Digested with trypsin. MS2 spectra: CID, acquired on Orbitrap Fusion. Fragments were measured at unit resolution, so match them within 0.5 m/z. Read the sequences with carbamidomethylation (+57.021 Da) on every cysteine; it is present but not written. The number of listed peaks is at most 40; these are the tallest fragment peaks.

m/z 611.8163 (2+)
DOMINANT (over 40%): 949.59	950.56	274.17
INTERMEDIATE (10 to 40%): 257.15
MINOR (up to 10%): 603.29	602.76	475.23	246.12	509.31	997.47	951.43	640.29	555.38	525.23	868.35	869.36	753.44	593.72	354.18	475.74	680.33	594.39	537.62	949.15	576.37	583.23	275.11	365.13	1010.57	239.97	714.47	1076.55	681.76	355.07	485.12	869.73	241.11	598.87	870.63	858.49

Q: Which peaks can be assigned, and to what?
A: y3 (365.13), y5 (509.31), y6 (640.29), y9 (949.59), y9++ (475.23), b2 (274.17), b5 (583.23), b6 (714.47), b8 (858.49), b10 (1076.55), b2-NH3 (257.15), b3-NH3 (354.18), a2 (246.12), y9 iso1 (950.56)

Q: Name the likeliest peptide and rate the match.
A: LCPVLMGSAFK, probability 99%

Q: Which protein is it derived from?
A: Elongation factor G, mitochondrial (AB1Y20_004918, A0AB34J0I7), residues 274 to 284.

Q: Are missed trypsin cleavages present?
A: No missed sites.